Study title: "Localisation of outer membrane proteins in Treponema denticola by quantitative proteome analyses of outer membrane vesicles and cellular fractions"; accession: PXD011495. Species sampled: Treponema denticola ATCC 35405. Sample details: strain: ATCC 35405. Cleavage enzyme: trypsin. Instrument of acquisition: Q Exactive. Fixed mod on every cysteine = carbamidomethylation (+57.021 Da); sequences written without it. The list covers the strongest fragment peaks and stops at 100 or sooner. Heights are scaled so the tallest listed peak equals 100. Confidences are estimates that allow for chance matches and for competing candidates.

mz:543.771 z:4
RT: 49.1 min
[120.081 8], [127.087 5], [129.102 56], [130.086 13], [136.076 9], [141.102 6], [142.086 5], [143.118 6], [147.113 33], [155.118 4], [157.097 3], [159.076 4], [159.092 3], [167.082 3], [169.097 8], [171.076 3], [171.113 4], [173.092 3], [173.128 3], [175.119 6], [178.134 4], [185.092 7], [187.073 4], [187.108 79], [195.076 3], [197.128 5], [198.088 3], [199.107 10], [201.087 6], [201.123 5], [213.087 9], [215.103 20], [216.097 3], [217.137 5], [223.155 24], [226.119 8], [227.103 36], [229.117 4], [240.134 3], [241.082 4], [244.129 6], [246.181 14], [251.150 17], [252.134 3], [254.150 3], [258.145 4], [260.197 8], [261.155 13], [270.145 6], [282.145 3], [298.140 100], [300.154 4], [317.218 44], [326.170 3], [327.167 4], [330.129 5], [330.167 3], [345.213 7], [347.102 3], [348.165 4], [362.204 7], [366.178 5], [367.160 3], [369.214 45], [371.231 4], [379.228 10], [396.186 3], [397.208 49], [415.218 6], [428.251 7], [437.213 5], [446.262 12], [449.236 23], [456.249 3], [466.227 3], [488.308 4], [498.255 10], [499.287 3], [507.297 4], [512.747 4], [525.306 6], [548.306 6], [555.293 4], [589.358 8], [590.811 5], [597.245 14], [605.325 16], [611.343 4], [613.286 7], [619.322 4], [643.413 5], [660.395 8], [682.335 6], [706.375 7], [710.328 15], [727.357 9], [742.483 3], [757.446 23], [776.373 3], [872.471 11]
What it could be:
1) HIDACIKEGLAEETGVSTNK | high, 99%
Elemental formula: C90H150N26O34S | Theoretical neutral mass: 2171.0528 Da | Matched intensity: 29% | Backbone bonds with an ion: 13 of 19 | From protein: Nudix hydrolase domain-containing protein (TDE_1956, Q73LA9) | Protein's organism: Treponema denticola
Peak labels: y1 (147.113), y2 (261.155), y3 (362.204), y4 (449.236), y5 (548.306), y6 (605.325), y7 (706.375), b2 (251.150), b3 (366.178), b4 (437.213), b5 (597.245), b6 (710.328), b9^2+ (512.747), y1-H2O (129.102), y1-NH3 (130.086), y2-NH3 (244.129), y3-NH3^2+ (173.092), b3-H2O (348.165), a2 (223.155), a6 (682.335), internal TGV-H2O (240.134), internal TGV (258.145), internal IDA (300.154), internal AEE (330.129), internal DAC (347.102), internal IKE (371.231), internal IKEG (428.251)